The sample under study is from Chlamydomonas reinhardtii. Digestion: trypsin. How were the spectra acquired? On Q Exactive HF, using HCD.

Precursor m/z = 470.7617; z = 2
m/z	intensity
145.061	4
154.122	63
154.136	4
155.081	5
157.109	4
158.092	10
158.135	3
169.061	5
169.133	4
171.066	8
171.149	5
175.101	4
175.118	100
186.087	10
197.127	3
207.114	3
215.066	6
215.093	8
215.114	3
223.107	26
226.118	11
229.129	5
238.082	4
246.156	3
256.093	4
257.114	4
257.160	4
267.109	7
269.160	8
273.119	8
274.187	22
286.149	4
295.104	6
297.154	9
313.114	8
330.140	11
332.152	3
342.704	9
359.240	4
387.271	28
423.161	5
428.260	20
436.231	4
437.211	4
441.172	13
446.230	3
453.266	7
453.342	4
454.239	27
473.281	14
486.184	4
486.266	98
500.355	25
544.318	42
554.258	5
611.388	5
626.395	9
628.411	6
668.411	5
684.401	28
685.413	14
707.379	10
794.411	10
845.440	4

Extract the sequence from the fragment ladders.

Converting the precursor at m/z 470.7617 (2+) to neutral mass gives 939.509 Da.

y-ion ladder, read starting at the C-terminus, from H2O plus a proton (19.018):
y1 175.118: +156.100 = R
y2 274.187: +99.069 = V
y3 387.271: +113.084 = L/I
y4 500.355: +113.084 = L/I
y5 628.411: +128.056 = Q
Interval from the last y ion to the full peptide (MH+): 312.11 = an unassigned stretch

b ladder from the N-terminus, baseline proton = 1.007:
b ion 169.061: +168.054 = an unassigned stretch
b ion 256.093: +87.032 = S
b ion 313.114: +57.021 = G
b ion 441.172: +128.058 = Q
b ion 554.258: +113.086 = L/I
What is left from the last b ion to MH+ less water: 368.25 = an unassigned stretch

Putting the steps together: {168.054}SGQLLVR. This is not a full sequence. L is written for L/I.

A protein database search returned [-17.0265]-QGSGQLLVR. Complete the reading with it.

[-17.0265]-QG accounts for the 168.054 gap (calc. 168.053).
Calculated mass 939.514 Da; observed 939.509 Da.

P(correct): 99%
Interpreted peaks:
- y1-H2O, 157.109
- y1-NH3, 158.092
- b2, 169.061
- y1, 175.118
- b3-H2O, 238.082
- b3, 256.093
- y2-NH3, 257.160
- int. SGQ, 273.119
- y2, 274.187
- b4-H2O, 295.104
- b4, 313.114
- int. GSGQ, 330.140
- y3, 387.271
- b5-H2O, 423.161
- b5, 441.172
- y4, 500.355
- b6, 554.258
- y5-NH3, 611.388
- y5, 628.411
- y6-NH3, 668.411